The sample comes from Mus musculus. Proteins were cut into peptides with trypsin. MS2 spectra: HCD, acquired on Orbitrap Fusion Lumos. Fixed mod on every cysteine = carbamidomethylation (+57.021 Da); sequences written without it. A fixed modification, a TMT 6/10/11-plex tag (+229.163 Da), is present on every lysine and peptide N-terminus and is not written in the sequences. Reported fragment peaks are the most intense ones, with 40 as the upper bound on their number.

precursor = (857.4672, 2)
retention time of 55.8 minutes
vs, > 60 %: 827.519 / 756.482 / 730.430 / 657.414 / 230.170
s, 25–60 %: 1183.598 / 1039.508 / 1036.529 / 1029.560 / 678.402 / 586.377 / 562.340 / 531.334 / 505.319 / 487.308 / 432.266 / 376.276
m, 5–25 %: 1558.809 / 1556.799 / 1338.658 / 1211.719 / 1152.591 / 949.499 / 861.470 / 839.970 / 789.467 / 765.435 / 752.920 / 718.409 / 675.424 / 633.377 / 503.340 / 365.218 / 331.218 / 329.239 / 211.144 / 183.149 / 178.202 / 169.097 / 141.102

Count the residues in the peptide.
Peptide length = 11 residues.

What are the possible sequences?
TTVFSCNLGEK (confident)

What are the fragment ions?
y1 376.276; y2 505.319; y3 562.340; y4 675.424; y5 789.467; y6 949.499; y7 1036.529; y8 1183.598; b1 331.218; b2 432.266; b3 531.334; b4 678.402; b5 765.435; b7 1039.508; b8 1152.591; b10 1338.658; y2-H2O 487.308; y4-H2O 657.414; a3 503.340; whole tag 230.170
Another precursor seems to contribute: VSAVAVAPTSVHSSVGHTPIATVPAMPQEK [z=4] - b4 586.377; y3 633.377; y4 730.430; b6 756.482; b7 827.519; y5 861.470; y7 1029.560; b11 1211.719